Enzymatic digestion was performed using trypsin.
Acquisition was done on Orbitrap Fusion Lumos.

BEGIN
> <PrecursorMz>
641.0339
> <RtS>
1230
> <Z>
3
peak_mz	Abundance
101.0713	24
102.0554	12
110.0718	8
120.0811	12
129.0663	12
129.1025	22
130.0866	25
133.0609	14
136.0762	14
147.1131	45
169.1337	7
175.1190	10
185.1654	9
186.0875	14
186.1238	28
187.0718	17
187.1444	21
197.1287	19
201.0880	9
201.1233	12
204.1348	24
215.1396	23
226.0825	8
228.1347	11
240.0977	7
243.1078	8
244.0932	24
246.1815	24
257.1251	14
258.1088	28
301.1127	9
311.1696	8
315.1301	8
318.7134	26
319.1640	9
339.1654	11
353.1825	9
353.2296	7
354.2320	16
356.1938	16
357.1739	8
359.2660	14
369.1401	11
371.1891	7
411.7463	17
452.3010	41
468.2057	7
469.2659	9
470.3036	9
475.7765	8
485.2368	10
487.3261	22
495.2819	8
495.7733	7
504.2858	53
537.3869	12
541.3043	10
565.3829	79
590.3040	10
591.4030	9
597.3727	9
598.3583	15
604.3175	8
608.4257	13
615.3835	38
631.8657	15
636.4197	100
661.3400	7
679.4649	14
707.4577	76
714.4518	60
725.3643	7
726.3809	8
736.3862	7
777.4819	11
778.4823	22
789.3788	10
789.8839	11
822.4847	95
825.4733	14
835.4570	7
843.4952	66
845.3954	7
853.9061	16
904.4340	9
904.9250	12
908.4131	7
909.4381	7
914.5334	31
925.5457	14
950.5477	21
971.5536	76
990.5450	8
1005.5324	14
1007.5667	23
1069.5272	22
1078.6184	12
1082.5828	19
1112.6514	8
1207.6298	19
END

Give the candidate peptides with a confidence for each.
* RPVVIAADQGAEVQQLVK | confident, 99%

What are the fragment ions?
b6 636.4197
b8 822.4847
b5 565.3829
b7 707.4577
y9 971.5536
y7 843.4952
y6 714.4518
b10++ 504.2858
y1 147.1131
b4 452.3010
y5 615.3835
y8 914.5334
internal-AAD 258.1088
b6++ 318.7134
y1-NH3 130.0866
immonium Q 101.0713
y2 246.1815
internal-DQ 244.0932
b10 1007.5667
y1-H2O 129.1025
y4 487.3261
b9 950.5477
y10-NH3 1082.5828
internal-PV 197.1287
b8++ 411.7463
internal-AD 187.0718
b7++ 354.2320
internal-VQQ 356.1938
y5-NH3 598.3583
a7 679.4649
internal-QG 186.0875
internal-QQ 257.1251
y3 359.2660
a6 608.4257
internal-GA 129.0663
immonium E 102.0554
a5 537.3869
internal-VQ 228.1347
y10-H2O++ 541.3043
internal-EVQQ 485.2368
internal-AE 201.0880
internal-DQG 301.1127
b9++ 475.7765
b10-NH3 990.5450
b10-H2O++ 495.2819
internal-ADQ 315.1301
internal-PV-CO 169.1337
b10-NH3++ 495.7733
b3 353.2296

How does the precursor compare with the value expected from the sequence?
The calculated m/z comes out at 641.0337, for an error of +0.3 ppm.

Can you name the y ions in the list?
y1, y2, y3, y4, y5, y6, y7, y8 and y9.